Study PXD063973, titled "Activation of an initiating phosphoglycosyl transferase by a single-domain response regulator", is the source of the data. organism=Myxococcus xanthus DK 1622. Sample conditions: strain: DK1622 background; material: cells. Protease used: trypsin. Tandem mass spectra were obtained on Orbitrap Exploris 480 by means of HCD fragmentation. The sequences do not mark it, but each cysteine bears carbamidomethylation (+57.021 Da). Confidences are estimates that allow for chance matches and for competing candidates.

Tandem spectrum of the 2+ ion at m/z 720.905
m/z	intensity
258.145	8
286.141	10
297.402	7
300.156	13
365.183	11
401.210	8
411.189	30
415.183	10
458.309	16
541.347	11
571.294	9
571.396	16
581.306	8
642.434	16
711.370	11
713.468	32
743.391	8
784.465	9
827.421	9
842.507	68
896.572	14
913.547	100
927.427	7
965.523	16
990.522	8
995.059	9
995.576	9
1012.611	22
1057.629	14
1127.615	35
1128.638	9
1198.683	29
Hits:
1. ELADVAEAALVALR: 99%
PTMs: none; Formula: C63H109N17O21; Cleavages seen: 8 of 13; Source protein: Winged helix DNA-binding domain-containing protein (MXAN_5528, Q1D102); Position in protein: 127-140; Organism: Myxococcus xanthus; Precursor neutral mass: 1439.795 Da; Residues the ladder does not order: E1-L2, A3-D4, V11-R14
Identified fragments: int. ADV = 286.141 | int. LAD = 300.156 | b4-H2O = 411.189 | int. DVAE = 415.183 | y4 = 458.309 | y5 = 571.396 | y6 = 642.434 | y7 = 713.468 | y8 = 842.507 | y9 = 913.547 | y10-NH3 = 995.576 | y10 = 1012.611 | y12 = 1198.683